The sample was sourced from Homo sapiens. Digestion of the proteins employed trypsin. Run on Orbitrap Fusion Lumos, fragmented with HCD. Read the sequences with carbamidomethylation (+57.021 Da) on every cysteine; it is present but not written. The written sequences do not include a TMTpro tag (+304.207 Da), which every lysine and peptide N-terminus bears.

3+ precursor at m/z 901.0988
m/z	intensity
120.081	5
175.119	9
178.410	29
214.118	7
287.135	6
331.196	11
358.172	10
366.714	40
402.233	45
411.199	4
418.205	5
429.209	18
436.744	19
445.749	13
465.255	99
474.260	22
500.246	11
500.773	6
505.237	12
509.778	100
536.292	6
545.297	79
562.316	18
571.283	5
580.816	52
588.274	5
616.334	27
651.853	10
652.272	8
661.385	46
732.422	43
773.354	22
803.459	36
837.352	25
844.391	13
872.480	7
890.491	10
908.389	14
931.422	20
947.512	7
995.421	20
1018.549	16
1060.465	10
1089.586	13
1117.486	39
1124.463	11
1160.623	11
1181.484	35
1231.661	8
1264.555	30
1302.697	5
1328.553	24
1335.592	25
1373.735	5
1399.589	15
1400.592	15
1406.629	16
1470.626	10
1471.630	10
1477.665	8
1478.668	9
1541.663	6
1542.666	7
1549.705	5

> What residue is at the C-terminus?
Arginine, i.e. R.

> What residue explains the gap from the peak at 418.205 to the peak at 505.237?
The interval measures 87.032 and matches serine (S), residue mass 87.032.

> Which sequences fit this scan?
GEAVAASGAAAAAAFGESAGQM(+15.99)SNER, almost certain, 99%

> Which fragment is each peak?
| m/z | ion |
|---|---|
| 120.081 | imm(F) |
| 175.119 | y1 |
| 214.118 | internal-AAA |
| 287.135 | y2-NH3 |
| 418.205 | y3 |
| 505.237 | y4 |
| 562.316 | b3 |
| 588.274 | y5-CH4SO |
| 652.272 | y5 |
| 661.385 | b4 |
| 732.422 | b5 |
| 773.354 | y7-CH4SO |
| 803.459 | b6 |
| 837.352 | y7 |
| 844.391 | y8-CH4SO |
| 872.480 | b7-H2O |
| 890.491 | b7 |
| 908.389 | y8 |
| 931.422 | y9-CH4SO |
| 947.512 | b8 |
| 995.421 | y9 |
| 1018.549 | b9 |
| 1060.465 | y10-CH4SO |
| 1089.586 | b10 |
| 1117.486 | y11-CH4SO |
| 1124.463 | y10 |
| 1160.623 | b11 |
| 1181.484 | y11 |
| 1231.661 | b12 |
| 1264.555 | y12-CH4SO |
| 1302.697 | b13 |
| 1328.553 | y12 |
| 1335.592 | y13-CH4SO |
| 1373.735 | b14 |
| 1399.589 | y13 |
| 1400.592 | y13 isotope |
| 1406.629 | y14-CH4SO |
| 1470.626 | y14 |
| 1471.630 | y14 isotope |
| 1477.665 | y15-CH4SO |
| 1478.668 | y15-CH4SO isotope |
| 1541.663 | y15 |
| 1542.666 | y15 isotope |

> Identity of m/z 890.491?
m/z 890.491: b7, the first 7 residues (GEAVAAS), charge 1+.